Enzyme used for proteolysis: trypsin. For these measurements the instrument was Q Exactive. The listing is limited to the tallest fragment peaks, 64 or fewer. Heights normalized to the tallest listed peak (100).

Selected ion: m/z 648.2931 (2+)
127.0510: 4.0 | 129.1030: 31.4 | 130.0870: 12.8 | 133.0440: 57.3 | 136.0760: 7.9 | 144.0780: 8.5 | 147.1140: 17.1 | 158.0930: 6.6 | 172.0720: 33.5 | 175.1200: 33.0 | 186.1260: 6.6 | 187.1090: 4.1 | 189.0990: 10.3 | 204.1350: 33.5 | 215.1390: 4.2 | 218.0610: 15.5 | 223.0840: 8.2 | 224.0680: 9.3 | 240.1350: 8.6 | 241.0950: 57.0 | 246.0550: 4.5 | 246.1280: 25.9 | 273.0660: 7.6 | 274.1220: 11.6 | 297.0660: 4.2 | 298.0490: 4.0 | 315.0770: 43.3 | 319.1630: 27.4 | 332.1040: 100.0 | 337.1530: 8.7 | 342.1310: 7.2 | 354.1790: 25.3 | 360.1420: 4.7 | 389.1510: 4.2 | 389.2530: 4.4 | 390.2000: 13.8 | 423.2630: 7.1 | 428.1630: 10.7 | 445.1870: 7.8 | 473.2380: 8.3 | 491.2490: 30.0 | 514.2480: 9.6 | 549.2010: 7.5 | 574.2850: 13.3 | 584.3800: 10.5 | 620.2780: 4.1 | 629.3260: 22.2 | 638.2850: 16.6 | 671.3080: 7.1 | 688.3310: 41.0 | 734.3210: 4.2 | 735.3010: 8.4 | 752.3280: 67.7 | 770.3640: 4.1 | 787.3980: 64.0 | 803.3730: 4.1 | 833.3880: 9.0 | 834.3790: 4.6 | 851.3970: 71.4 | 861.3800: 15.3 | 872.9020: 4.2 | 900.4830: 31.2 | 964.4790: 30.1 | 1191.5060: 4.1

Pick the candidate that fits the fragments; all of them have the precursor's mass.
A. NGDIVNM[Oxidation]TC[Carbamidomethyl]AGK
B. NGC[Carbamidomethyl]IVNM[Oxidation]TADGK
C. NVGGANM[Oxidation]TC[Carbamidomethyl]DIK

B fits best.

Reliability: secure, 99%
Annotation:
mz,ion
129.10,y1-18
130.09,y1-17
133.04,C(cam) immonium
144.08,a2
147.11,y1
172.07,b2
186.13,y2-18
187.11,y2-17
204.14,y2
218.06,GC[Carbamidomethyl] internal
246.13,C[Carbamidomethyl]I-28 internal
274.12,C[Carbamidomethyl]I internal
315.08,b3-17
319.16,y3
332.10,b3
390.20,y4
428.16,b4-17
445.19,b4
473.24,y5-18
491.25,y5
574.29,y6-64
620.28,y6-18
638.29,y6
688.33,y7-64
734.32,y7-18
735.30,y7-17
752.33,y7
787.40,y8-64
833.39,y8-18
851.40,y8
900.48,y9-64
964.48,y9